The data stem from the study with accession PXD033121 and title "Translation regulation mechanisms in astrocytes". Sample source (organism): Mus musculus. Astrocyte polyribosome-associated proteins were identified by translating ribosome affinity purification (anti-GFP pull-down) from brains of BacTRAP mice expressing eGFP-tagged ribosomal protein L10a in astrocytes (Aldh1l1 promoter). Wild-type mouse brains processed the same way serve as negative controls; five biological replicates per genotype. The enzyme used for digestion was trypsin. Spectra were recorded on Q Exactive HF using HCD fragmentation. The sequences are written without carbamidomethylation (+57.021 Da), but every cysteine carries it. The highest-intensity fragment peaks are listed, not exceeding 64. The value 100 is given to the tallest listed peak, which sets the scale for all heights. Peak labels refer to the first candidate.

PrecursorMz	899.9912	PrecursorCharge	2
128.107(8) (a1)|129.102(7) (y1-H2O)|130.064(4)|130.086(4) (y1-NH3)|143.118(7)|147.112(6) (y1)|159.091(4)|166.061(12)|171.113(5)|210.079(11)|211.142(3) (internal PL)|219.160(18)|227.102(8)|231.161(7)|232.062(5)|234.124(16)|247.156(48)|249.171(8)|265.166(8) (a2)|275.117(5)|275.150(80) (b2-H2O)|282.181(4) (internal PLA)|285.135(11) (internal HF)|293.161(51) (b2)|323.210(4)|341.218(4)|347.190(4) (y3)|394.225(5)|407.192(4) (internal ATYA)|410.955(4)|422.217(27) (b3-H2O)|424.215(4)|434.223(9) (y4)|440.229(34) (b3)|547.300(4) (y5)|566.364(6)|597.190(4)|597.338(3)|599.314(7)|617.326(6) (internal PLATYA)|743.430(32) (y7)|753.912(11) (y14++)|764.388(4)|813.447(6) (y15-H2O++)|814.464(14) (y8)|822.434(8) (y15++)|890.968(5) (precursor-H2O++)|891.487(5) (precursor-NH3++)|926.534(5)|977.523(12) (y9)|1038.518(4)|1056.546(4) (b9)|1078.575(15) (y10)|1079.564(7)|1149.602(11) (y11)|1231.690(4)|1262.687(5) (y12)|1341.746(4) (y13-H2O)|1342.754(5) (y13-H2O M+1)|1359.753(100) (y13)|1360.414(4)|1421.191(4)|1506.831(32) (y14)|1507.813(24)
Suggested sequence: (ac)-IHFPLATYAPVISAEK
Match probability: 0.70